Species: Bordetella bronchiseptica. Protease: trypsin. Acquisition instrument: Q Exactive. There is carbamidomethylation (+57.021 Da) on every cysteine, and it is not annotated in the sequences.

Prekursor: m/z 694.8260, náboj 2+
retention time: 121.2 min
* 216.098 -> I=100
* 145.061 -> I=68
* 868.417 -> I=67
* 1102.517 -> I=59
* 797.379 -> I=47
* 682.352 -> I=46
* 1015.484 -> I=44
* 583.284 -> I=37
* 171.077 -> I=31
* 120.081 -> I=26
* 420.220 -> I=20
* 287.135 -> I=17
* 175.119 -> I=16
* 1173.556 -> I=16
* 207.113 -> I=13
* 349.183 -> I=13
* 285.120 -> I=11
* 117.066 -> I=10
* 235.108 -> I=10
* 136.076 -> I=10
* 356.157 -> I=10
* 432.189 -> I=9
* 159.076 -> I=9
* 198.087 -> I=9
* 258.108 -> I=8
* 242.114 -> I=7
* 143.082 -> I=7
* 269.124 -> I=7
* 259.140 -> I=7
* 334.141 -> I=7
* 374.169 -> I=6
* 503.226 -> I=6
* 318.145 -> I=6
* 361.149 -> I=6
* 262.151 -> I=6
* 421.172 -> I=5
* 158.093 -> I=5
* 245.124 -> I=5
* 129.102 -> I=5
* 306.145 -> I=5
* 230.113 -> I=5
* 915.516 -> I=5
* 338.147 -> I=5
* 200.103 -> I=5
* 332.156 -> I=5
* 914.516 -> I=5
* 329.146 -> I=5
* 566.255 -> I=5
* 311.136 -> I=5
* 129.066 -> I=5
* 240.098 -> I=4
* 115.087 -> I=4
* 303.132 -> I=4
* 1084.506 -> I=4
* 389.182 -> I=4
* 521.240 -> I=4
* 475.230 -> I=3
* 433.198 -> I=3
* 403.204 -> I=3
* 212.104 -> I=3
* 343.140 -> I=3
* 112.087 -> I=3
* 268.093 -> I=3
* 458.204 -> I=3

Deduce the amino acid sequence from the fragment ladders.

Taking the precursor at m/z 694.8260 with its charge of 2+, we get a neutral mass of 1387.637 Da.

Start at 19.018 (water plus a proton) and follow the y series from the C-terminus:
y1 175.119: +156.101 = R
y2 262.151: +87.032 = S
y3 349.183: +87.032 = S
y4 420.220: +71.037 = A
y5 583.284: +163.064 = Y
y6 682.352: +99.068 = V
y7 797.379: +115.027 = D
y8 868.417: +71.038 = A
y9 1015.484: +147.067 = F
y10 1102.517: +87.033 = S
y11 1173.556: +71.039 = A
Final y -> MH+: 215.09 = a mass that would fit N + T, or Q + S

b series, reading in from the N-terminus, initial value a proton (1.007):
b2 145.061: +144.054 = a mass that would fit G + S
b3 216.098: +71.037 = A
b4 287.135: +71.037 = A
b5 374.169: +87.034 = S
b6 521.240: +147.071 = F

Partial sequence: <144.054>AASFADVYASSR.

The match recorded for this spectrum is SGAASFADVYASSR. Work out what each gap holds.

Gap 144.054 -> SG (144.053)
Total: 1387.637 Da calculated, 1387.637 Da from the precursor.

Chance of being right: 0.99
Fragment ions:
b3: 216.098
b2: 145.061
y8: 868.417
y10: 1102.517
y7: 797.379
y6: 682.352
y9: 1015.484
y5: 583.284
imm F: 120.081
y4: 420.220
b4: 287.135
y1: 175.119
y11: 1173.556
internal-SF-CO: 207.113
y3: 349.183
a2: 117.066
internal-SF: 235.108
imm Y: 136.076
b5-H2O: 356.157
internal-AS: 159.076
b3-H2O: 198.087
internal-AA: 143.082
b4-H2O: 269.124
a4: 259.140
internal-FAD: 334.141
b5: 374.169
b6-H2O: 503.226
y2: 262.151
internal-SFAD: 421.172
y1-NH3: 158.093
y2-NH3: 245.124
internal-ASF: 306.145
internal-AAS: 230.113
internal-GAA: 200.103
y3-NH3: 332.156
y5-NH3: 566.255
internal-GA: 129.066
internal-AA-CO: 115.087
y10-H2O: 1084.506
b6: 521.240
internal-AAS-H2O: 212.104
imm R-NH3: 112.087